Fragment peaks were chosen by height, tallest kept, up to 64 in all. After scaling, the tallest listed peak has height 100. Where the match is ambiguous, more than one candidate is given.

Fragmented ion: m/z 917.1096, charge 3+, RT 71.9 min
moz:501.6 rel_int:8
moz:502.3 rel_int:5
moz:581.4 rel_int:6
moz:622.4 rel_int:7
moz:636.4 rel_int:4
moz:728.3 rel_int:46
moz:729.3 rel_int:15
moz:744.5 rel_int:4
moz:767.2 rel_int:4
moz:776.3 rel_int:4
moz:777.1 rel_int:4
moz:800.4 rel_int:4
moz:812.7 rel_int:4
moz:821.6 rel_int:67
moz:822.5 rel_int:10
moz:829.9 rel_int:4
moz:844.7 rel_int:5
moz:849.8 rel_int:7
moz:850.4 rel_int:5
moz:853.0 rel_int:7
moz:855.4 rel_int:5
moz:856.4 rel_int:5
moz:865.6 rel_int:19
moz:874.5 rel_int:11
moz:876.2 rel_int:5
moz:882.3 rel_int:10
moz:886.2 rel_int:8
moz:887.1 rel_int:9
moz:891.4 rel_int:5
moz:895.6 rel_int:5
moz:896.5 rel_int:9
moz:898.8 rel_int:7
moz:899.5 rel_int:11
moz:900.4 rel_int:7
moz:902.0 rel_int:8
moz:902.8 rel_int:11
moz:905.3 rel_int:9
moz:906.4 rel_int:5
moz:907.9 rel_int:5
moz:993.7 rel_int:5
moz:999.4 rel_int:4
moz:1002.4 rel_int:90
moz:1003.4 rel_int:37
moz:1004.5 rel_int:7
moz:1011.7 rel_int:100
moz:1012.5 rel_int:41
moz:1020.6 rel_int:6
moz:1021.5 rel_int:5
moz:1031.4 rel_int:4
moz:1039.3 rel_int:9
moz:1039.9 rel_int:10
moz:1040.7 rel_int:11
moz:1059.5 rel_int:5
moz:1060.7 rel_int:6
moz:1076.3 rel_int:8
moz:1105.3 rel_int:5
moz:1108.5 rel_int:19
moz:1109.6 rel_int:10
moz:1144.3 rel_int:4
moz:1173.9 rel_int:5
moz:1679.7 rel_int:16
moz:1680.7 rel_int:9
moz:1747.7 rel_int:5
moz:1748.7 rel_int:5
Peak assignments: 501.6 y9^2; 581.4 b5-H2O; 728.3 b6; 729.3 b6 M+1; 744.5 y14^2; 776.3 y7; 821.6 y16^2; 865.6 b17-H2O^2; 874.5 b17^2; 886.2 y17^2; 905.3 y8; 906.4 y8 M+1; 1002.4 y9; 1003.4 y9 M+1; 1011.7 y20^2; 1108.5 b10; 1109.6 b10 M+1; 1747.7 b17; 1748.7 b17 M+1
Best match: [Carbamidomethyl]-LLDSLEPPGEPGPSTSIPENDTVDGR (35%) / other (65%)
Neutral mass: 2748.307 Da

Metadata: The sample was obtained from Rattus norvegicus. Sample details: strain: A10 (ATCC CRL-1476); material: aortic vascular smooth muscle cells; medium: high glucose DMEM with 10% fetal bovine serum; treatment: rabbit serum control pull-down; extract: immunoprecipitate eluate. Enzyme: trypsin. Instrument: LTQ Orbitrap Elite (fragmentation by CID). Fragment tolerance: 0.5 m/z.